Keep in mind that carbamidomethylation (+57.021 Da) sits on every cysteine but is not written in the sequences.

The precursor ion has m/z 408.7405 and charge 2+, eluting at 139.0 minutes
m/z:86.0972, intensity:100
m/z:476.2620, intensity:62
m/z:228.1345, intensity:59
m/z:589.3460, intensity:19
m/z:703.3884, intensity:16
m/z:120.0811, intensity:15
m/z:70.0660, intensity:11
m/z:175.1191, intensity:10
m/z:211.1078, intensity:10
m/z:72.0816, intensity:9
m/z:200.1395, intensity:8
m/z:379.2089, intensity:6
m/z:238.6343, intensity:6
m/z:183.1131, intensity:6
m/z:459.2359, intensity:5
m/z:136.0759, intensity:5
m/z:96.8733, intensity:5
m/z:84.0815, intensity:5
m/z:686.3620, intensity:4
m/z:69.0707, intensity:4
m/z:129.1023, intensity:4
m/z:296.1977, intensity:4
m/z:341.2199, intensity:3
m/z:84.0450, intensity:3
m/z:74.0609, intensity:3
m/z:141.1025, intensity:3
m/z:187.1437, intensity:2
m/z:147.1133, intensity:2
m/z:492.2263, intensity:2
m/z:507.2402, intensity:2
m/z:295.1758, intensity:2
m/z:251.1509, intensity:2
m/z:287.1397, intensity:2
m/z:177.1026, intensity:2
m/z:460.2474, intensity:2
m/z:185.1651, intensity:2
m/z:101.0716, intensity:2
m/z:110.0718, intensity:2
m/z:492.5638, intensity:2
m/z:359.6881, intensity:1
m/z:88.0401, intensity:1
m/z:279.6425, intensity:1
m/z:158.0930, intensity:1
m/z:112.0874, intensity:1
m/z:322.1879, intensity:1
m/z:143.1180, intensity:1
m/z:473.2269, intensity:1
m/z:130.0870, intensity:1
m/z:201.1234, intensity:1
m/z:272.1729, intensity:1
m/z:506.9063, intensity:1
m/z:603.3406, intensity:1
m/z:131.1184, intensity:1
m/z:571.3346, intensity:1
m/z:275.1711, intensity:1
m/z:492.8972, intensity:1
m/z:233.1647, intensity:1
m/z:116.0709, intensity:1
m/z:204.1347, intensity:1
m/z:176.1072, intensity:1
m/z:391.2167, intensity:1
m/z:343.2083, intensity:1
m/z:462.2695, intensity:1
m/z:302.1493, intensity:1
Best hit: INLPGFR (confident)
Molecular formula: C38H61N11O9 | Error: +1.3 ppm | Matched intensity: 78% | Bond coverage: 6 of 6 | Precursor neutral mass: 815.466 Da | Specificity: one end was not made by the enzyme | Order not fixed by the main ion series: none
Fragment matches:
m/z:86.0972, intensity:100, label:imm L/I
m/z:476.2620, intensity:62, label:y4
m/z:228.1345, intensity:59, label:b2
m/z:589.3460, intensity:19, label:y5
m/z:703.3884, intensity:16, label:y6
m/z:120.0811, intensity:15, label:imm F
m/z:70.0660, intensity:11, label:imm P
m/z:175.1191, intensity:10, label:y1
m/z:211.1078, intensity:10, label:b2-NH3
m/z:72.0816, intensity:9, label:unknown
m/z:200.1395, intensity:8, label:a2
m/z:379.2089, intensity:6, label:y3
m/z:238.6343, intensity:6, label:y4(2+)
m/z:183.1131, intensity:6, label:unknown
m/z:459.2359, intensity:5, label:y4-NH3
m/z:136.0759, intensity:5, label:unknown
m/z:96.8733, intensity:5, label:unknown
m/z:84.0815, intensity:5, label:unknown
m/z:686.3620, intensity:4, label:y6-NH3
m/z:69.0707, intensity:4, label:unknown
m/z:129.1023, intensity:4, label:unknown
m/z:296.1977, intensity:4, label:unknown
m/z:341.2199, intensity:3, label:b3
m/z:84.0450, intensity:3, label:unknown
m/z:74.0609, intensity:3, label:unknown
m/z:141.1025, intensity:3, label:unknown
m/z:187.1437, intensity:2, label:unknown
m/z:147.1133, intensity:2, label:unknown
m/z:492.2263, intensity:2, label:unknown
m/z:507.2402, intensity:2, label:unknown
m/z:295.1758, intensity:2, label:y5(2+)
m/z:251.1509, intensity:2, label:unknown
m/z:287.1397, intensity:2, label:unknown
m/z:177.1026, intensity:2, label:unknown
m/z:460.2474, intensity:2, label:unknown
m/z:185.1651, intensity:2, label:unknown
m/z:101.0716, intensity:2, label:unknown
m/z:110.0718, intensity:2, label:unknown
m/z:492.5638, intensity:2, label:unknown
m/z:359.6881, intensity:1, label:unknown
m/z:88.0401, intensity:1, label:unknown
m/z:279.6425, intensity:1, label:unknown
m/z:158.0930, intensity:1, label:y1-NH3
m/z:112.0874, intensity:1, label:imm R-NH3
m/z:322.1879, intensity:1, label:y2
m/z:143.1180, intensity:1, label:unknown
m/z:473.2269, intensity:1, label:unknown
m/z:130.0870, intensity:1, label:unknown
m/z:201.1234, intensity:1, label:unknown
m/z:272.1729, intensity:1, label:unknown
m/z:506.9063, intensity:1, label:unknown
m/z:603.3406, intensity:1, label:unknown
m/z:131.1184, intensity:1, label:unknown
m/z:571.3346, intensity:1, label:unknown
m/z:275.1711, intensity:1, label:unknown
m/z:492.8972, intensity:1, label:unknown
m/z:233.1647, intensity:1, label:unknown
m/z:116.0709, intensity:1, label:unknown
m/z:204.1347, intensity:1, label:unknown
m/z:176.1072, intensity:1, label:unknown
m/z:391.2167, intensity:1, label:unknown
m/z:343.2083, intensity:1, label:unknown
m/z:462.2695, intensity:1, label:unknown
m/z:302.1493, intensity:1, label:internal-PGF

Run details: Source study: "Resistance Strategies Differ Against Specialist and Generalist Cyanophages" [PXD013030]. Sample details: organism: Synechococcus; treatment: cyanophage infection. The protease here was trypsin. The measurements used Q Exactive as the mass spectrometer and HCD for fragmentation.